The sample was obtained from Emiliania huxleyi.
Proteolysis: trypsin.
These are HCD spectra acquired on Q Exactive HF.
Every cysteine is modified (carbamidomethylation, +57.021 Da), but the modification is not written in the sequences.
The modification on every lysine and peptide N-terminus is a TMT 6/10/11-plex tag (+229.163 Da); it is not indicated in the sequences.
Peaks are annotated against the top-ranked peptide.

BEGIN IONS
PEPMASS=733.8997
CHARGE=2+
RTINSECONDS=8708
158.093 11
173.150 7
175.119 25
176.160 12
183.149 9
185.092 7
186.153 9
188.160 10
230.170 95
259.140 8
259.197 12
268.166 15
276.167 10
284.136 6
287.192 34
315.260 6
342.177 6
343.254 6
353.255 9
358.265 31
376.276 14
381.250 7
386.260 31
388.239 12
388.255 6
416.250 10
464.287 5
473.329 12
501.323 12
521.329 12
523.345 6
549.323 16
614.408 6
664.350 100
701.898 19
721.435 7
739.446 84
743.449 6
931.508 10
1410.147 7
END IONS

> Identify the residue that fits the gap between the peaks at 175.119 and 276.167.
They sit 101.048 apart, and that matches threonine (T) (residue mass 101.048).

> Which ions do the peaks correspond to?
{"b4": 664.350, "intact tag": 230.170, "y7-CH4SO": 739.446, "b1": 287.192, "b2": 386.260, "a2": 358.265, "y1": 175.119, "precursor-CH4SO++": 701.898, "b3": 549.323, "int PLG": 268.166, "a1": 259.197, "a3": 521.329, "y1-NH3": 158.093, "b7": 931.508, "y2": 276.167, "y2-NH3": 259.140, "int PLGL": 381.250}

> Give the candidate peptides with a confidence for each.
GVYDPLGLM[+15.9949]TR (prob. 99%)

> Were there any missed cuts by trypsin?
Zero missed sites.

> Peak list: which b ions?
b1, b2, b3, b4 and b7.